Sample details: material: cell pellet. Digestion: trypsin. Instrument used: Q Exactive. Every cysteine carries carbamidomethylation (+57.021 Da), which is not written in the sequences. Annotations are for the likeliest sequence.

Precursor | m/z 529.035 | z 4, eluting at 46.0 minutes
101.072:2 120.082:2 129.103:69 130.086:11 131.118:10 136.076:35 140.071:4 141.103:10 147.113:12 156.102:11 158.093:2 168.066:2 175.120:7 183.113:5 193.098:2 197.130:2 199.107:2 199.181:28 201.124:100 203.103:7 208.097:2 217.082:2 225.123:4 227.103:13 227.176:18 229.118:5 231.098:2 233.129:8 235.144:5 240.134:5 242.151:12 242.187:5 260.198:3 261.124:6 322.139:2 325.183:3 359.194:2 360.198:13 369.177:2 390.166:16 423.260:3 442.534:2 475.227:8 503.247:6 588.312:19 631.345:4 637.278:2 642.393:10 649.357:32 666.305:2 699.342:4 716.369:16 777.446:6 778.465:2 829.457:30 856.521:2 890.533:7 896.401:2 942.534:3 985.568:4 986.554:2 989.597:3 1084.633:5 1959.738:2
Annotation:
201.124 a2
129.103 y1-H2O
136.076 imm. Y
649.357 y5
390.166 int PEY
147.113 y1
130.086 y1-NH3
890.533 y7
777.446 y6
503.247 int PEYL
229.118 b2
242.187 y2-H2O
631.345 y5-H2O
325.183 y5^2
260.198 y2
423.260 y3
989.597 y8
322.139 int TGY
359.194 int TEK
Candidate: DITEKTDTGYVIKPEYLK (confidence 0.90)
Modifications: none
Calculated mass: 2112.0991 Da
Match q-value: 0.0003
Source protein: Uncharacterized protein (HMPREF9195_00473, A0AA87TFP1)
Location: 162-179
Measured neutral mass: 2112.111 Da